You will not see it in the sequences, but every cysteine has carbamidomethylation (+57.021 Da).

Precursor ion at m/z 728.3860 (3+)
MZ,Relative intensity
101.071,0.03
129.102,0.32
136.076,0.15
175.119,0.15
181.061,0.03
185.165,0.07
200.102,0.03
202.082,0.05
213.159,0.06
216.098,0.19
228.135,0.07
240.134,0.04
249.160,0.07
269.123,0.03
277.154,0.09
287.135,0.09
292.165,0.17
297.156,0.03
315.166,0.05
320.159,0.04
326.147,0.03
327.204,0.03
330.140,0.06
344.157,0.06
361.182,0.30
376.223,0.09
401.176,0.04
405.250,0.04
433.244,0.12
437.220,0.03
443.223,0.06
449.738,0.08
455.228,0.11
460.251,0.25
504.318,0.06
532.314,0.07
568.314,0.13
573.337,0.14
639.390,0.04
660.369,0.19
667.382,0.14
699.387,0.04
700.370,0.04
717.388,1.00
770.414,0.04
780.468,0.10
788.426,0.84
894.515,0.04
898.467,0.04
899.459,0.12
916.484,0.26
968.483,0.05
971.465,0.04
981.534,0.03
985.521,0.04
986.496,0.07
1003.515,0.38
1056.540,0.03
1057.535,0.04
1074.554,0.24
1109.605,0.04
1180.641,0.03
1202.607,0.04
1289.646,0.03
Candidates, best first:
1) YKYIVLNSQASQAGSLVGER, probability 99%
Calculated monoisotopic mass: 2182.1382 Da
Precursor mass error: -0.9 ppm
Stretches of unproven order: Y1-K2, G18-E19
Annotation:
m/z 175.119: y1 +R
m/z 361.182: y3 +GE
m/z 460.251: y4 +V
m/z 573.337: y5 +L
m/z 660.369: y6 +S
m/z 717.388: y7 +G
m/z 788.426: y8 +A
m/z 916.484: y9 +Q
m/z 1003.515: y10 +S
m/z 1074.554: y11 +A
m/z 1202.607: y12 +Q
m/z 1289.646: y13 +S
m/z 292.165: b2 +YK
m/z 455.228: b3 +Y
m/z 568.314: b4 +I
m/z 667.382: b5 +V
m/z 780.468: b6 +L
m/z 894.515: b7 +N
m/z 981.534: b8 +S
m/z 1109.605: b9 +Q
m/z 1180.641: b10 +A
m/z 287.135: y2-NH3
m/z 344.157: y3-NH3
m/z 443.223: y4-NH3
m/z 700.370: y7-NH3
m/z 770.414: y8-H2O
m/z 898.467: y9-H2O
m/z 899.459: y9-NH3
m/z 449.738: y9-H2O^2
m/z 986.496: y10-NH3
m/z 1056.540: y11-H2O
m/z 1057.535: y11-NH3
m/z 437.220: b3-H2O
m/z 639.390: a5
m/z 185.165: IV-CO internal
m/z 200.102: QA internal
m/z 202.082: NS internal
m/z 213.159: IV internal
m/z 216.098: SQ internal
m/z 228.135: LN internal
m/z 249.160: YI-CO internal
m/z 277.154: YI internal
m/z 297.156: LNS-H2O internal
m/z 315.166: LNS internal
m/z 327.204: VLN internal
m/z 330.140: NSQ internal
m/z 376.223: YIV internal
m/z 401.176: NSQA internal
m/z 405.250: KYI internal
m/z 504.318: KYIV internal
m/z 101.071: immonium Q
m/z 136.076: immonium Y

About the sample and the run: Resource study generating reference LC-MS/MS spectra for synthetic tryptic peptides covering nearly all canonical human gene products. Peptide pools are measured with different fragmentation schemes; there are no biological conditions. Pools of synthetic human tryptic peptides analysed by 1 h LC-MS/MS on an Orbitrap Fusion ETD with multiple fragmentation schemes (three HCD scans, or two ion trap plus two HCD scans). Sample details: run type: standard. For these spectra the fragmentation method was HCD. The sample consists of synthetic peptides.